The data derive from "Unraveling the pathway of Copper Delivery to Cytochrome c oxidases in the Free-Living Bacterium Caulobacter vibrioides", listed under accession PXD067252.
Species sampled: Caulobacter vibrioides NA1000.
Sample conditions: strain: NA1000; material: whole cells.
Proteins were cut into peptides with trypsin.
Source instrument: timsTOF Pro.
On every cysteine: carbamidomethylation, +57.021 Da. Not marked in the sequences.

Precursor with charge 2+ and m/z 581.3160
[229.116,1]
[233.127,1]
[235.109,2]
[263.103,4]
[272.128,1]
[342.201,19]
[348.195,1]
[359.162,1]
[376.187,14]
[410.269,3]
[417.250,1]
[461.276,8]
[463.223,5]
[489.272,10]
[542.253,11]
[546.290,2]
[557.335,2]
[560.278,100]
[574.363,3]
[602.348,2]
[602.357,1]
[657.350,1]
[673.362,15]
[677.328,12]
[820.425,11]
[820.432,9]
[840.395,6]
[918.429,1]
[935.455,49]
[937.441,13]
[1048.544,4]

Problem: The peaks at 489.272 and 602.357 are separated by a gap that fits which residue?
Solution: Here the gap is 113.085, a match for leucine or isoleucine (L/I) with its residue mass of 113.084.

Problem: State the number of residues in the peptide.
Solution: It contains 10 residues.

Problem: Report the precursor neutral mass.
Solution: M = (m/z − 1.00728) × 2 = 1160.617 Da.

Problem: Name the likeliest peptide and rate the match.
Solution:
#1 LIDFLPSSNR 0.99

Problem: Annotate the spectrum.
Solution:
y3: 376.187
y4: 463.223
y5: 560.278
y6: 673.362
y7: 820.432
y8: 935.455
y9: 1048.544
b3: 342.201
b4: 489.272
b5: 602.357
y3-NH3: 359.162
y5-NH3(2+): 272.128
y8-NH3: 918.429
a4: 461.276
a5: 574.363
int. DF-CO: 235.109
int. DF: 263.103

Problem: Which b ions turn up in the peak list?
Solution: b3, b4 and b5.